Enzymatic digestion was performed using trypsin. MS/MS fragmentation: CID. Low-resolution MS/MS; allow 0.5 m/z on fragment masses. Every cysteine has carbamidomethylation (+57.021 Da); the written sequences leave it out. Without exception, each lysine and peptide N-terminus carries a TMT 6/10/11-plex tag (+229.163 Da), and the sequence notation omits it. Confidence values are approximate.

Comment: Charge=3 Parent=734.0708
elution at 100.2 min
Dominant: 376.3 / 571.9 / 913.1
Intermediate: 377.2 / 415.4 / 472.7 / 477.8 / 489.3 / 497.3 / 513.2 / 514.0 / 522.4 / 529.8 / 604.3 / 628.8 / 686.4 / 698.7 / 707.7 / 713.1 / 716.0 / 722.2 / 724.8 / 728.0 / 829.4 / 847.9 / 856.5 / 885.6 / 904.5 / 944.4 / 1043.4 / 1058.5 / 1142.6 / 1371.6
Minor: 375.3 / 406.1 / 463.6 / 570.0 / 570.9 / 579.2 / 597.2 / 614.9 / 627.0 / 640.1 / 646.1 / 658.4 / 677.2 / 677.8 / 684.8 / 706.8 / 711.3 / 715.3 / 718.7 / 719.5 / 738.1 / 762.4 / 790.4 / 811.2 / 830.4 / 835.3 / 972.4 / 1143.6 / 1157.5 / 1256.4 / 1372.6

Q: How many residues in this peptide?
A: It has 17 residues.

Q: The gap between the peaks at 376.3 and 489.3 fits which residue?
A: Taking the difference yields 113.0, in agreement with leucine or isoleucine (L/I), residue mass 113.1.

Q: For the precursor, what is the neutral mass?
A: 2199.191 Da. Working: subtract the proton mass 1.00728 from the m/z, then multiply by 3.

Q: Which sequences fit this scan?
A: GPLPSGFSAVNDPQDIK, confident

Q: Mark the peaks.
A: 376.3 (y1), 489.3 (y2), 604.3 (y3), 829.4 (y5), 415.4 (y5++), 944.4 (y6), 472.7 (y6++), 1058.5 (y7), 529.8 (y7++), 1157.5 (y8), 579.2 (y8++), 614.9 (y9++), 658.4 (y10++), 497.3 (b3), 972.4 (b8), 1043.4 (b9), 522.4 (b9++), 1142.6 (b10), 571.9 (b10++), 628.8 (b11++), 1371.6 (b12), 686.4 (b12++), 856.5 (b15++), 913.1 (b16++), 477.8 (b8-H2O++), 513.2 (b9-H2O++), 847.9 (b15-H2O++ or b15-NH3++), 377.2 (y1 M+1), 830.4 (y5 M+1), 1143.6 (b10 M+1), 1372.6 (b12 M+1)